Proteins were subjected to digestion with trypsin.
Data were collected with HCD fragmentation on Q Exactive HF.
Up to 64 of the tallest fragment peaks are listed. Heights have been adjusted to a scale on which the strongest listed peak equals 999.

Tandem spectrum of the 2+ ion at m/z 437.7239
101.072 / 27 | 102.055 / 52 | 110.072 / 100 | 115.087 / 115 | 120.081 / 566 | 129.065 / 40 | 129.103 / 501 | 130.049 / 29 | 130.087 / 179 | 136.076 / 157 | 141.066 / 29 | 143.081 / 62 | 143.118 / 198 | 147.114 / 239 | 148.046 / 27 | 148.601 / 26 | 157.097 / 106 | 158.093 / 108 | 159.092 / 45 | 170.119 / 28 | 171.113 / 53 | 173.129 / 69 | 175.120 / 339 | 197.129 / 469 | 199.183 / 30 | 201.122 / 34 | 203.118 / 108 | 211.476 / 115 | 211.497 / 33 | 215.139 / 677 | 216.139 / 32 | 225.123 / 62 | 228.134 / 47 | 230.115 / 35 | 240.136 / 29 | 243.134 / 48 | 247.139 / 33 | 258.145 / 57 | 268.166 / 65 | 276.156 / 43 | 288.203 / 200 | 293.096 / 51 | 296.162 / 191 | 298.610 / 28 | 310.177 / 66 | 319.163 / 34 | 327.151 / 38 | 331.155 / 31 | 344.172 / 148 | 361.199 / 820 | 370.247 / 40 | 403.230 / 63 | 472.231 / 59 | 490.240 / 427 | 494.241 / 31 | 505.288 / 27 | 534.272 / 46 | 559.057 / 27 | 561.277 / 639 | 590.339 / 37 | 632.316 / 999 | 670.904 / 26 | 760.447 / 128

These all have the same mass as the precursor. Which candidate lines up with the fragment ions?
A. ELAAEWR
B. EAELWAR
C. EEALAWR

Candidate A, ELAAEWR.

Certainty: 99%
Marked peaks:
102.055,a1
115.087,internal AA-CO
143.081,internal AA
158.093,y1-NH3
159.092,W immonium
175.120,y1
215.139,a2
225.123,b2-H2O
243.134,b2
296.162,b3-H2O
344.172,y2-NH3
361.199,y2
472.231,y3-H2O
490.240,y3
561.277,y4
632.316,y5